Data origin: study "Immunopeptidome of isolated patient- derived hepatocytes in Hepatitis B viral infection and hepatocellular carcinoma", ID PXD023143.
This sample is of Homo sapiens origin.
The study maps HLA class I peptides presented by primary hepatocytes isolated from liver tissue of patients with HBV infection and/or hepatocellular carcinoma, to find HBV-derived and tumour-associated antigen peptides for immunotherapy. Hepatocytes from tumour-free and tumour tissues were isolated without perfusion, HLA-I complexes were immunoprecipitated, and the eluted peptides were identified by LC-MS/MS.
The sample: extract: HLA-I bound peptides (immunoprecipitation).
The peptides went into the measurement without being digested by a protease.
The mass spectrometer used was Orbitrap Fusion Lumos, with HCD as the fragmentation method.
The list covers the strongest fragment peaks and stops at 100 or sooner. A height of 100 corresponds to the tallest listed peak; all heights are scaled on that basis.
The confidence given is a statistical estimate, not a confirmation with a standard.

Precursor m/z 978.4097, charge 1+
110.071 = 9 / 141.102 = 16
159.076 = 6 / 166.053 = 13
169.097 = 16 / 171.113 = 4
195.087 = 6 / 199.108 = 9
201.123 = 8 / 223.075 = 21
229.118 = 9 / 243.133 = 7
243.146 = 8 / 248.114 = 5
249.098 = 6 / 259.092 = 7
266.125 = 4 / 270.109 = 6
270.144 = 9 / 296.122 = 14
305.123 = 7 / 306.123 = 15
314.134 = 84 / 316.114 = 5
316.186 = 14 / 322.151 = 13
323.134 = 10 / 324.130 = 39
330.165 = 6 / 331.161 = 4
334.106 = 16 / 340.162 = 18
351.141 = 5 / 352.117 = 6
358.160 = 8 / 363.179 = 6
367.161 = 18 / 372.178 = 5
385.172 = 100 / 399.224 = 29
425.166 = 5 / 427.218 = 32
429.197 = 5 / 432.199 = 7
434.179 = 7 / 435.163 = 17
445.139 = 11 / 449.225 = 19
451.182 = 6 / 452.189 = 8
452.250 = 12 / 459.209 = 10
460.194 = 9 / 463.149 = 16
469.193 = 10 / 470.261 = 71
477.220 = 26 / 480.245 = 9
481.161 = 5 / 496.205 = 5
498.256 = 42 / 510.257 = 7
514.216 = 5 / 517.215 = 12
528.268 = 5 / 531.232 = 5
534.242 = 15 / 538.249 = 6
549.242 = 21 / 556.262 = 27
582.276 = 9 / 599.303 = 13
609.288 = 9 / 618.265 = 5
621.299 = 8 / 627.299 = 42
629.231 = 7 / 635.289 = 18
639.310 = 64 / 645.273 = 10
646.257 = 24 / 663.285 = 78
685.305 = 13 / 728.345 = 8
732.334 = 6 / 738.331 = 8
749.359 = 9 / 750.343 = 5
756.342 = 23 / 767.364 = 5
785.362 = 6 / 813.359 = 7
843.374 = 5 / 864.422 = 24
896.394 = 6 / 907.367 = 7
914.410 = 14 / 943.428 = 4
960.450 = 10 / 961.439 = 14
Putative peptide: APTDIEEGM(+15.99) [0.99]
Modifications: oxidation on M9
Elemental formula: C39H63N9O18S
Precursor mass error: +1.3 ppm
Explained intensity: 49%
Cleavages seen: 8 of 8
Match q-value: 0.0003
Organism: Homo sapiens
Observed mass: 977.402 Da
Stretches of unproven order: none
Annotation:
166.053	y1
223.075	y2
352.117	y3
481.161	y4
907.367	y8
169.097	b2
270.144	b3
385.172	b4
498.256	b5
627.299	b6
756.342	b7
813.359	b8
159.076	y2-CH4SO
334.106	y3-H2O
463.149	y4-H2O
645.273	y6-CH4SO
843.374	y8-CH4SO
367.161	b4-H2O
480.245	b5-H2O
609.288	b6-H2O
738.331	b7-H2O
141.102	a2
470.261	a5
599.303	a6
728.345	a7
785.362	a8
914.410	prec-CH4SO
296.122	PTD-H2O internal
314.134	PTD internal
316.114	EEG internal
330.165	TDI internal
358.160	DIE internal
372.178	IEE internal
427.218	PTDI internal
429.197	IEEG internal
459.209	TDIE internal
556.262	PTDIE internal
685.305	PTDIEE internal